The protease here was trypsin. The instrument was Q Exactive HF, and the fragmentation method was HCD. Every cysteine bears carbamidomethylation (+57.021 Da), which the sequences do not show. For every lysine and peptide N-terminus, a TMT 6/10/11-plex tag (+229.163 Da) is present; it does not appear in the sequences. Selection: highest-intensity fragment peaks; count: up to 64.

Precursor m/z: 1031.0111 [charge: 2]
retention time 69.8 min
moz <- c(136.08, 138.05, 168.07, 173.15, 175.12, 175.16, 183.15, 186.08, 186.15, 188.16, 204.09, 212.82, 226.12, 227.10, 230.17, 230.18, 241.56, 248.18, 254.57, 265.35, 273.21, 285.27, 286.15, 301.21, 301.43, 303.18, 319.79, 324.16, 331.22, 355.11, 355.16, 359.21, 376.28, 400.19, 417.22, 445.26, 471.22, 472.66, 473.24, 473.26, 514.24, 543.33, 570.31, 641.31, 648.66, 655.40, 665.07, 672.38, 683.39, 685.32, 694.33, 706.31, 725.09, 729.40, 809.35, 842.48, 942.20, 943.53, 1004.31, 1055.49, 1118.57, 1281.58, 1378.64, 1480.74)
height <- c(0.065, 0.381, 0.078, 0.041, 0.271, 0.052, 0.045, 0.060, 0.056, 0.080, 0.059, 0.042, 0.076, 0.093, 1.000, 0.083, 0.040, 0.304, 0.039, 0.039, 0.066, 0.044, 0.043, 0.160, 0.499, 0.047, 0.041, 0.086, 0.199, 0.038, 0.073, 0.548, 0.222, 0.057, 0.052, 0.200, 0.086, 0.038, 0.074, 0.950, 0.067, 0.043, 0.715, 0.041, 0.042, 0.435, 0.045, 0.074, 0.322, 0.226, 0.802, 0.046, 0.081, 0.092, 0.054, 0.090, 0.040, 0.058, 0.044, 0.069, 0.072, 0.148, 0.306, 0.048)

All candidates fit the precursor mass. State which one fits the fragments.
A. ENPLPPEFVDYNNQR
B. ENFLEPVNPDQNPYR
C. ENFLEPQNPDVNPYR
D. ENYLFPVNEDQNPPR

A; ENPLPPEFVDYNNQR.

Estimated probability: 90%
Ion assignments:
ion	m/z
imm. Y	136.08
y1	175.12
int PE	227.10
tag ion	230.17
y2-NH3	286.15
y2	303.18
int PPE	324.16
a1	331.22
b1	359.21
y3-NH3	400.19
y3	417.22
a2	445.26
int PPEF	471.22
int PEFV	473.24
b2	473.26
y4-NH3	514.24
b3	570.31
a4	655.40
b4	683.39
int PPEFVD	685.32
y5	694.33
y6	809.35
y8	1055.49
y10	1281.58
y11	1378.64